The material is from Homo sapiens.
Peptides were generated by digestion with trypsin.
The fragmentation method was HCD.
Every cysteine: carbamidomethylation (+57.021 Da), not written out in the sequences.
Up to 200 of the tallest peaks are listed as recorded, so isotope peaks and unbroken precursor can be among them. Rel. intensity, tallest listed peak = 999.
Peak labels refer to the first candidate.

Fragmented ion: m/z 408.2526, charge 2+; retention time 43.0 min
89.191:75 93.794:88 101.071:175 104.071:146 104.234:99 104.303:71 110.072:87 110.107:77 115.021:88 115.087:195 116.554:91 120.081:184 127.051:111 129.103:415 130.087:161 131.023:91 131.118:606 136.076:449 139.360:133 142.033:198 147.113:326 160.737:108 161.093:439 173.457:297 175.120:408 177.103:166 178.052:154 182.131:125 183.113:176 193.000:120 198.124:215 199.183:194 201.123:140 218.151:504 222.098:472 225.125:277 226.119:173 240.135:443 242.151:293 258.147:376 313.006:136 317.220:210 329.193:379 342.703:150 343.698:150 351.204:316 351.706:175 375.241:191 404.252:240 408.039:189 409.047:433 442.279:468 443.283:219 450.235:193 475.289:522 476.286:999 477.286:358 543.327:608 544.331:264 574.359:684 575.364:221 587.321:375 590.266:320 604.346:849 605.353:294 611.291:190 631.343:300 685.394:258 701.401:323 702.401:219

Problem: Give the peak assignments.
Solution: {"147.113": "y1", "218.151": "y2", "317.220": "y3", "404.252": "y4", "475.289": "y5", "574.359": "y6", "242.151": "b2", "129.103": "y1-H2O", "130.087": "y1-NH3", "201.123": "y2-NH3", "685.394": "y7-NH3", "225.125": "b2-NH3", "240.135": "internal VAS-H2O", "258.147": "internal VAS", "101.071": "imm Q", "575.364": "y6 iso1"}

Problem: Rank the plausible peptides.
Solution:
1) LQVASVAK (99%)

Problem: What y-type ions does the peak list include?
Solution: y1, y2, y3, y4, y5 and y6.

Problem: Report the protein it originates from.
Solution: Cytosolic arginine sensor for mTORC1 subunit 2 (CASTOR2, A6NHX0), residues 10 to 17.